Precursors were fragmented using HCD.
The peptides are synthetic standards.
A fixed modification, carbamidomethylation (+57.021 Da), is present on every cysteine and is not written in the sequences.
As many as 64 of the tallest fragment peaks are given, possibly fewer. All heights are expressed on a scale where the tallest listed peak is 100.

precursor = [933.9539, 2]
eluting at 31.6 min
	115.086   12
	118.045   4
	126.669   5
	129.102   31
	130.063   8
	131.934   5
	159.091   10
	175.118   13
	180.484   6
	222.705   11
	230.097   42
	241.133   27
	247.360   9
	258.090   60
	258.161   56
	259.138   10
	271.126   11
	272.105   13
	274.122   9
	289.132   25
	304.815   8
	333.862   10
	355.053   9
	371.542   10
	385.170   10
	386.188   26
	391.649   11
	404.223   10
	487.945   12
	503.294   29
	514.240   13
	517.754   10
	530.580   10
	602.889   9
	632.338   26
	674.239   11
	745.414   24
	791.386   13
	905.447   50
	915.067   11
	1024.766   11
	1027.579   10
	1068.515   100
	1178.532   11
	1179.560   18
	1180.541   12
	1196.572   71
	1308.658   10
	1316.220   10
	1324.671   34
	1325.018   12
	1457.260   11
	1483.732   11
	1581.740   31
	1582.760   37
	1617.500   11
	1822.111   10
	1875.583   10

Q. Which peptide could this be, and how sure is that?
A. WVPCKQYCLEVQTR 99%

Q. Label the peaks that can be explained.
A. y1 = 175.12, y3 = 404.22, y4 = 503.29, y5 = 632.34, y6 = 745.41, y7 = 905.45, y8 = 1068.52, y9 = 1196.57, y10 = 1324.67, y12 = 1581.74, y12²⁺ = 791.39, y2-NH3 = 259.14, y9-NH3 = 1179.56, a2 = 258.16, int PC-CO = 230.10, int PC = 258.09, int CL = 274.12, int CK = 289.13, int PCK = 386.19, imm(W) = 159.09

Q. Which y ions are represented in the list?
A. y1, y3, y4, y5, y6, y7, y8, y9, y10 and y12.

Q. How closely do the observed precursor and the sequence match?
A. The mass error is +0.8 ppm, as the calculated m/z is 933.9531.

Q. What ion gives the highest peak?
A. m/z 1068.515 is identified as y8, representing the last 8 residues (YCLEVQTR), charge 1+.

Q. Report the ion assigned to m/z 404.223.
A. Assignment for m/z 404.223: y3, i.e. the last 3 residues (QTR), charge 1+.